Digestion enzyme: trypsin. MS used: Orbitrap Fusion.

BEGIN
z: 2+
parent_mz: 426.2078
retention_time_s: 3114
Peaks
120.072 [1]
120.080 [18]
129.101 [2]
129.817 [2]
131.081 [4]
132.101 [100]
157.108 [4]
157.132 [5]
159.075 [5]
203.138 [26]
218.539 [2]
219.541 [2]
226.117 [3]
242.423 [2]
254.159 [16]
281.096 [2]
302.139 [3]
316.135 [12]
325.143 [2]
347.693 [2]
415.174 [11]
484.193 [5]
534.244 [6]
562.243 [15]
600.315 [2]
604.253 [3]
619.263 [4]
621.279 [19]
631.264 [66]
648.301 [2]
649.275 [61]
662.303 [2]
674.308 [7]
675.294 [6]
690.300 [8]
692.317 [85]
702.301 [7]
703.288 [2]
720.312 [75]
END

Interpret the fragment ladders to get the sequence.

Precursor: m/z 426.2078; charge: 2+; neutral mass: 850.401 Da.

b ions read from the N-terminal end; the starting point is a proton (1.007):
b2 254.159: +253.152 = a gap that could be P + R
b3 415.174: +161.015 = C(+58.01)
b4 562.243: +147.069 = F
b5 649.275: +87.032 = S
b6 720.312: +71.037 = A
What remains between the final b ion and the whole peptide (MH+, less water)? 113.09 = L/I

These steps get as far as <gap 253.152>C(+58.01)FSAL, leaving the gaps open. L stands for leucine or isoleucine, which have the same mass.

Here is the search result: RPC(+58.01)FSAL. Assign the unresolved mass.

253.152: RP, 253.154 by calculation
Total: 850.401 Da calculated, 850.401 Da from the precursor.

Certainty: 0.95
Fragment annotation: 120.080 (Imm-F), 131.081 (internal-SA-CO), 132.101 (y1), 159.075 (internal-SA), 203.138 (y2), 254.159 (b2), 316.135 (b5-H2O++), 325.143 (b5++), 415.174 (b3), 534.244 (a4), 562.243 (b4), 621.279 (a5), 631.264 (b5-H2O), 649.275 (b5), 692.317 (a6), 702.301 (b6-H2O), 703.288 (b6-NH3), 720.312 (b6)